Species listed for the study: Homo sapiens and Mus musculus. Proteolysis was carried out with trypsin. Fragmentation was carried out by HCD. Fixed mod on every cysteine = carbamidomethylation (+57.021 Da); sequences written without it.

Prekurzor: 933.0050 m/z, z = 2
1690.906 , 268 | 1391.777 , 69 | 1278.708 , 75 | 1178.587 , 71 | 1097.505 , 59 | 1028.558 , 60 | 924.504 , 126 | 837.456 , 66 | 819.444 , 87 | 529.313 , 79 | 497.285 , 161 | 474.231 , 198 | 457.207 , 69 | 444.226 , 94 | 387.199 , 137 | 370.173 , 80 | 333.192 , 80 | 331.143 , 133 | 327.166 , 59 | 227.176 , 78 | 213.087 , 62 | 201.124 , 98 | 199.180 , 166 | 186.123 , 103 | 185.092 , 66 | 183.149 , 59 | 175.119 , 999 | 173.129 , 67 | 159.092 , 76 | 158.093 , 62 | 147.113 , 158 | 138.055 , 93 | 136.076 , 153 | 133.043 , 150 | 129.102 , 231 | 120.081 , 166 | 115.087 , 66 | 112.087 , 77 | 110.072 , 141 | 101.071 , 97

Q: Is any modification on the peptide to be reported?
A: No, none to report.

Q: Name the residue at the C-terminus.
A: Arginine, symbol R.

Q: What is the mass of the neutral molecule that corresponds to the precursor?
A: Take the m/z, subtract 1.00728, multiply what remains by 2, and you get 1863.995 Da.

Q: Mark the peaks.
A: {"175.119": "y1", "474.231": "y4", "837.456": "y7", "497.285": "y8^2", "227.176": "b2", "387.199": "b3", "444.226": "b4", "1028.558": "b9", "1278.708": "b11", "1391.777": "b12", "1690.906": "b15", "158.093": "y1-NH3", "370.173": "y3-NH3", "457.207": "y4-NH3", "819.444": "y7-H2O", "1178.587": "y10-NH3", "199.180": "a2", "924.504": "prec-NH3^2", "173.129": "internal-LS-CO", "185.092": "internal-SP", "201.124": "internal-LS", "213.087": "internal-PD", "331.143": "internal-LCG", "110.072": "Imm-H", "112.087": "Imm-R-NH3", "133.043": "Imm-C(cam)"}

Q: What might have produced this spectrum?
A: LLCGLLSDRLHISPDR [0.99]

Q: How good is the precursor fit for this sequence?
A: The m/z should be 933.0067 in theory, so the error is -1.9 ppm.

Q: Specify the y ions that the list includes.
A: y1, y4, y7 and y8.

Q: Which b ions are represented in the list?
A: b2, b3, b4, b9, b11, b12 and b15.

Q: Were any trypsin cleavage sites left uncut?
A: No cut occurred after R9, so the count is 1.